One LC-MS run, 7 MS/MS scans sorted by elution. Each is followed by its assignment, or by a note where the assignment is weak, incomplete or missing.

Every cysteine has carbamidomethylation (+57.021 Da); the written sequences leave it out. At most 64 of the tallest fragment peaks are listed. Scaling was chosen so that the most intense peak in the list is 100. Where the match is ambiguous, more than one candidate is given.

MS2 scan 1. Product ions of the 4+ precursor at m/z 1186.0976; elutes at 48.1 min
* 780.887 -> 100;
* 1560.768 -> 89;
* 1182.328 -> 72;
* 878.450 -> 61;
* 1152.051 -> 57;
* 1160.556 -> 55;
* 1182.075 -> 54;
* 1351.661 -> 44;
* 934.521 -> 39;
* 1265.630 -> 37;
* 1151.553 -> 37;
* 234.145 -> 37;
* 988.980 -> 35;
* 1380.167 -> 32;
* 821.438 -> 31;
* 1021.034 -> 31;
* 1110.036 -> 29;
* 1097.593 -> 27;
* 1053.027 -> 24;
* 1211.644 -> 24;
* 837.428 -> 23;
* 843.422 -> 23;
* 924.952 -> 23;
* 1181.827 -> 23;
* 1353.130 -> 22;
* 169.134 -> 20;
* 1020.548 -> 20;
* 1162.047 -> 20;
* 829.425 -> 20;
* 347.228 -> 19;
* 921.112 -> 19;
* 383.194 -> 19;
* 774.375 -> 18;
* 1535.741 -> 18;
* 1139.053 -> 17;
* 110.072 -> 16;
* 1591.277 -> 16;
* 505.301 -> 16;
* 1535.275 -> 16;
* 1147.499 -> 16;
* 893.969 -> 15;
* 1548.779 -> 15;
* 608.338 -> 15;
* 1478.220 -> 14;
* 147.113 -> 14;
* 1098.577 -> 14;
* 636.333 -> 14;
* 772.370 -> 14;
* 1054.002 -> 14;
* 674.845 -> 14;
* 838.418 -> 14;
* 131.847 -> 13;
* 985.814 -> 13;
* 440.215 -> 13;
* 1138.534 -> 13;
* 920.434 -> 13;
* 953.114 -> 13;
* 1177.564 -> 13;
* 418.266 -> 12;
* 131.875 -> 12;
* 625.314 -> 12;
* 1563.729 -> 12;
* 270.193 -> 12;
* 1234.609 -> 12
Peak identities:
mz,ion
147.113,y1
234.145,y2
347.228,y3
418.266,y4
505.301,y5
821.438,y8
934.521,y9
1097.593,y10
674.845,y12++
1560.768,y14
780.887,y14++
837.428,y15++
893.969,y16++
1020.548,y19++
1211.644,y23++
270.193,b2
878.450,b7
625.314,b11++
1548.779,b14
843.422,b15++
924.952,b16++
988.980,b17++
1053.027,b18++
1110.036,b19++
1160.556,b20++
1265.630,b22++
1351.661,b24++
1380.167,b25++
920.434,b25+++
1478.220,b27++
985.814,b27+++
772.370,y14-NH3++
1151.553,b20-H2O++
1152.051,b20-NH3++
1181.827,precursor-NH3++++
383.194,int(PIGD)
440.215,int(LPDN)
110.072,imm. H
1182.075,precursor-NH3++++ M+1
1182.328,precursor-NH3++++ M+2
Peptide candidates: {"IRHNIEDGSVQLADHYQQNTPIGDGPVLLPDNHYLSTQSALSK": "good"}
Modifications: none; Formula: C206H322N60O69; Error: +1.7 ppm

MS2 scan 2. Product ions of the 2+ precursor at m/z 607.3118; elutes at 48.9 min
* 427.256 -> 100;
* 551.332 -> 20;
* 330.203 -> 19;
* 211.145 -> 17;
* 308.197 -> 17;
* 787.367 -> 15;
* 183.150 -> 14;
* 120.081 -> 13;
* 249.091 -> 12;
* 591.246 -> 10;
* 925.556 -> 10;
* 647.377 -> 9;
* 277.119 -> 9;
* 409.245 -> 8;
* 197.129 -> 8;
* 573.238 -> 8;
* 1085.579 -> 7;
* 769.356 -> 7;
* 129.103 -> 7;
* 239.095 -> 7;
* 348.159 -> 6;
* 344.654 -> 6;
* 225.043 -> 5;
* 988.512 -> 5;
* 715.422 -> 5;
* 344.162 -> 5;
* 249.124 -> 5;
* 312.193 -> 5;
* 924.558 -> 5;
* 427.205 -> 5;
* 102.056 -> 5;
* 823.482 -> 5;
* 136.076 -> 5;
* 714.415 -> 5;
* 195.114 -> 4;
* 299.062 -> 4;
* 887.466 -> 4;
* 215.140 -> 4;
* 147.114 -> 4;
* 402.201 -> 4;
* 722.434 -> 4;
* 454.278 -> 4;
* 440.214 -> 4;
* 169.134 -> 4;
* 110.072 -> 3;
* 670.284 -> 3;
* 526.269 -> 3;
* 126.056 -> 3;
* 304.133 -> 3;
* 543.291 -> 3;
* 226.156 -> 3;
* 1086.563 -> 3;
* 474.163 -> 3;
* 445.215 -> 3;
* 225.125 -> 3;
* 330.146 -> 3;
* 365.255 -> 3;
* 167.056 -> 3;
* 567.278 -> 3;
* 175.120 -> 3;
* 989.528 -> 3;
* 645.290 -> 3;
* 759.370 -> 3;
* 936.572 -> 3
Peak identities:
mz,ion
330.203,y3
427.256,y4
249.091,b2
348.159,b3
591.246,b6
787.367,b8
102.056,y1-H2O
215.140,y2-H2O
312.193,y3-H2O
409.245,y4-H2O
330.146,b3-H2O
573.238,b6-H2O
670.284,b7-H2O
769.356,b8-H2O
759.370,a8
169.134,int(PV-CO)
183.150,int(PL-CO)
195.114,int(PP)
197.129,int(PV)
211.145,int(PL)
308.197,int(PPL)
Peptide candidates: {"M(ox)TVN(deam)GAPVPPLT": "good"}
Modifications: oxidation on M1 and deamidation on N4; Formula: C53H88N12O18S; Error: +2.5 ppm

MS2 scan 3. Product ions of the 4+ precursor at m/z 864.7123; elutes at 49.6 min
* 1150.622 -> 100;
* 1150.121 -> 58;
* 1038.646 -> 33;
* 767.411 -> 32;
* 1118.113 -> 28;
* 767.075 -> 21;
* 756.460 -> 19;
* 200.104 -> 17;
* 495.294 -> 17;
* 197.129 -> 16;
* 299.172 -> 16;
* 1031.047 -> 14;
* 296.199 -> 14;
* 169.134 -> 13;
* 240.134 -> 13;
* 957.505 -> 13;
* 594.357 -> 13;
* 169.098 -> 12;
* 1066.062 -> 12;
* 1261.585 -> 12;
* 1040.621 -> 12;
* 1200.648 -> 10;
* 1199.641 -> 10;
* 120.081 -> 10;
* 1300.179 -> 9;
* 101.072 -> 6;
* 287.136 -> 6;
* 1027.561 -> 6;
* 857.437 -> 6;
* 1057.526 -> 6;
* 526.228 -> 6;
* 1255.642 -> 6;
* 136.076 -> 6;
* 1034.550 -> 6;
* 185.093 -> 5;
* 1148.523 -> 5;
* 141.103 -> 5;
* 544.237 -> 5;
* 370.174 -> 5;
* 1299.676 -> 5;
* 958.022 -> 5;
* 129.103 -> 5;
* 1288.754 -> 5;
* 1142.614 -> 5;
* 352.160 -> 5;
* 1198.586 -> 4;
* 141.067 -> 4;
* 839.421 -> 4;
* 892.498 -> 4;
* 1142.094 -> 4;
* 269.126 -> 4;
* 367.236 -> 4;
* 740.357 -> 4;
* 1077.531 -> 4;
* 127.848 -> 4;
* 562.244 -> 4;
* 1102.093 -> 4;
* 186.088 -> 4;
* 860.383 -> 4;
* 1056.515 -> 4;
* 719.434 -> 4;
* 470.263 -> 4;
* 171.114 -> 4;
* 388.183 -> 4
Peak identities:
mz,ion
756.460,y7
1038.646,y10
1288.754,y12
1066.062,y19++
1150.121,y21++
767.075,y21+++
1199.641,y22++
186.088,b3
287.136,b4
388.183,b5
562.244,b7
857.437,b10
1056.515,b12
129.103,y1-H2O
1118.113,y21-CH4SO++
269.126,b4-H2O
370.174,b5-H2O
544.237,b7-H2O
740.357,b9-H2O
839.421,b10-H2O
240.134,int(PAA)
296.199,int(PVV)
299.172,int(VAQ)
367.236,int(PVVA)
495.294,int(PVVAQ)
594.357,int(PVVAQV)
101.072,imm. Q
120.081,imm. F
136.076,imm. Y
767.411,y21+++ M+1
1057.526,b12 M+1
1150.622,y21++ M+1
Peptide candidates: {"GGATTSSPVVAQVPAAFYM(ox)QSVHLPGKPQTLAVK at M+2": "tentative", "GGATTSSPVVAQVPAAFYM(ox)Q(deam)SVHLPGKPQTLAVK at M+1": "speculative", "GGATTSSPVVAQ(deam)VPAAFYM(ox)QSVHLPGKPQTLAVK at M+1": "speculative"}

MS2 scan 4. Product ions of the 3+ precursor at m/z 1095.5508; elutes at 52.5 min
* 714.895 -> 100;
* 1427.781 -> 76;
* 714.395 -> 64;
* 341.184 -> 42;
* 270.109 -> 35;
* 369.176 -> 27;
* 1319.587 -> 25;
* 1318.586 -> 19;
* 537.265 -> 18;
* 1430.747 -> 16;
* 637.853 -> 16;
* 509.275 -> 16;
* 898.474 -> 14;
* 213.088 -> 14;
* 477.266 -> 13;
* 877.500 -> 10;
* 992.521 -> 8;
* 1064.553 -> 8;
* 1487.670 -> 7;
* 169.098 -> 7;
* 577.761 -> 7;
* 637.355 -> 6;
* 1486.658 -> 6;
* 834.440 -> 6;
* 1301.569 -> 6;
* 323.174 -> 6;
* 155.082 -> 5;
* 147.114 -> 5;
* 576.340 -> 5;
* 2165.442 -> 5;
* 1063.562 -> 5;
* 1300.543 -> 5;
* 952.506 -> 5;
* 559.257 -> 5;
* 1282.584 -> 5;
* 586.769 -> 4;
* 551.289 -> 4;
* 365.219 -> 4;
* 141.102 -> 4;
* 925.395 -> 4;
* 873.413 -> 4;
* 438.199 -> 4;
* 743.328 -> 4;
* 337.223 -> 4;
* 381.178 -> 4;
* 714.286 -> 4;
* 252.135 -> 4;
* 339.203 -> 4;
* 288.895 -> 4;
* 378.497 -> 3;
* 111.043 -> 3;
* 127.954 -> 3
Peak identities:
mz,ion
147.114,y1
477.266,y5
576.340,y6
877.500,y9
992.521,y10
1063.562,y11
637.355,y13++
1427.781,y15
714.395,y15++
898.474,y19++
559.257,b5
743.328,b7
1318.586,b13
1486.658,b15
1301.569,b13-NH3
252.135,int(PGP)
270.109,int(PDG)
339.203,int(GPLA)
365.219,int(PGPL)
369.176,int(PDGV)
381.178,int(PAPD)
438.199,int(PAPDG)
537.265,int(PAPDGV)
637.853,y13++ M+1
714.895,y15++ M+1
1319.587,b13 M+1
1487.670,b15 M+1
Peptide candidates: {"LPCTSPSGSTTTQPAPDGVPGPLADTSLVTASAK at M+3": "fair", "LPCTSPSGSTTTQ(deam)PAPDGVPGPLADTSLVTASAK at M+2": "speculative"}

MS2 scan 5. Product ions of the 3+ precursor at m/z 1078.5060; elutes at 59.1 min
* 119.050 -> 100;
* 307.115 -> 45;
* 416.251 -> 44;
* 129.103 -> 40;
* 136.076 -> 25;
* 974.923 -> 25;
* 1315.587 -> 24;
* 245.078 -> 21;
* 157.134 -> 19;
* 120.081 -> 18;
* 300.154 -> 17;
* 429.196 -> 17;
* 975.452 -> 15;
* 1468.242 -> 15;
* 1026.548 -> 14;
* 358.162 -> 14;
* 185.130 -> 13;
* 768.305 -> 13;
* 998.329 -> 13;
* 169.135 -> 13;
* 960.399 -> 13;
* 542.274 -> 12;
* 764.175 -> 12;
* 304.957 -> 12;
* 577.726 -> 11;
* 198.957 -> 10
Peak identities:
mz,ion
416.251,y4
975.452,y9
1315.587,y12
974.923,y17++
185.130,b2
300.154,b3
429.196,b4
542.274,b5
960.399,b9
129.103,y1-H2O
157.134,a2
120.081,imm. F
Peptide candidates: {"ALDELMDGDIIVFQKDDPENDN(deam)SELPTAK": "fair", "ALDELMDGDIIVFQKDDPEN(deam)DNSELPTAK": "speculative"}

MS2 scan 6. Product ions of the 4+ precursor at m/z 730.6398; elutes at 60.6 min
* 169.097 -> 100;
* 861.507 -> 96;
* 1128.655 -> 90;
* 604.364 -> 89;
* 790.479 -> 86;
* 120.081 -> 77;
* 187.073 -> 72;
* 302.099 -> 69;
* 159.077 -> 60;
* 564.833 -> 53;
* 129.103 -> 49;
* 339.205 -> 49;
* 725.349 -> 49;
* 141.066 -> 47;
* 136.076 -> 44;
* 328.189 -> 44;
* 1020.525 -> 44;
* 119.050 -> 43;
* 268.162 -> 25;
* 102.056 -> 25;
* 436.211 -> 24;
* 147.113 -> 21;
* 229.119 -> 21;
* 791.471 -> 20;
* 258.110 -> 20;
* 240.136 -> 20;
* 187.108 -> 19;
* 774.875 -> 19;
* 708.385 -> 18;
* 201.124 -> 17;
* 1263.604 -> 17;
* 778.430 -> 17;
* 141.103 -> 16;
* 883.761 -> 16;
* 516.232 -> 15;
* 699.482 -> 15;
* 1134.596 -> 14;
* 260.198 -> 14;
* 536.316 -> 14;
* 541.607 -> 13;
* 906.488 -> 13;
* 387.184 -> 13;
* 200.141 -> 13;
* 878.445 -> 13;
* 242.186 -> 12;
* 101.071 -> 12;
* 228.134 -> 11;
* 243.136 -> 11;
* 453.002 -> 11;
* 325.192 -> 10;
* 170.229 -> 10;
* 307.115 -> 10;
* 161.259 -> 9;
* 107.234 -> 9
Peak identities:
mz,ion
147.113,y1
260.198,y2
604.364,y6
790.479,y8
861.507,y9
1128.655,y12
564.833,y12++
187.073,b2
302.099,b3
516.232,b5
725.349,b13++
774.875,b14++
129.103,y1-H2O
242.186,y2-H2O
1020.525,b19-H2O++
159.077,a2
141.103,int(PA-CO)
169.097,int(PA)
187.108,int(SV)
200.141,int(QV-CO)
201.124,int(DL-CO)
228.134,int(QV)
229.119,int(DL)
243.136,int(LE)
258.110,int(EQ)
339.205,int(PAVA)
101.071,imm. Q
102.056,imm. E
Peptide candidates: {"GEDLTSEHPLLEQVELPAVASVSASVIK at M+1": "good"}
Modifications: none; Formula: C128H212N32O45

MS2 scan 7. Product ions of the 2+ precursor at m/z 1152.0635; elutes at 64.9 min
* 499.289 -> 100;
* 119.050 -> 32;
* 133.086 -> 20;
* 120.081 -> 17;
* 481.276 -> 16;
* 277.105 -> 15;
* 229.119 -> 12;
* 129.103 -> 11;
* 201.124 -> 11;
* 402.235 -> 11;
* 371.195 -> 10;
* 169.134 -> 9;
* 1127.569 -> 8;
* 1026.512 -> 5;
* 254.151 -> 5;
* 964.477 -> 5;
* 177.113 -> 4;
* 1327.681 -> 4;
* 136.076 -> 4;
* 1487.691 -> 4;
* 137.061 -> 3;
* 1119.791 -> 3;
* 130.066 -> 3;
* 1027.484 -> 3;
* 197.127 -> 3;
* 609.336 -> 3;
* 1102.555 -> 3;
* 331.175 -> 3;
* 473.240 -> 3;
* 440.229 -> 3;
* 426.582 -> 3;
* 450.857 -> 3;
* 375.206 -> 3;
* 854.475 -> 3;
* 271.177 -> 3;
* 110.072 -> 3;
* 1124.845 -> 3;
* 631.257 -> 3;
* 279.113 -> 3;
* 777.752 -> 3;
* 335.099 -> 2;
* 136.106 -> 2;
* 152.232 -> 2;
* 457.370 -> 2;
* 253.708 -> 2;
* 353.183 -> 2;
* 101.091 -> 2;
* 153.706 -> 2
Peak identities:
mz,ion
402.235,y4
499.289,y5
854.475,y8
1026.512,y10
1127.569,y11
1327.681,y13
229.119,b2
473.240,b4
129.103,y1-H2O
481.276,y5-H2O
609.336,y6-H2O
201.124,a2
169.134,int(PV-CO)
197.127,int(PV)
254.151,int(PVG)
353.183,int(PPGT)
440.229,int(PVGW)
120.081,imm. F
Peptide candidates: {"DIFPVGWCSLTGDNLQPPGTK at M+1": "good"}
Modifications: only the fixed ones; Formula: C103H156N26O32S

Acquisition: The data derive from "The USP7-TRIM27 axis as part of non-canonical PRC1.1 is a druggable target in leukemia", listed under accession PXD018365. In terms of species, the sample is from Homo sapiens. Proteins were cut into peptides with trypsin. The instrument was Q Exactive, and the fragmentation method was HCD.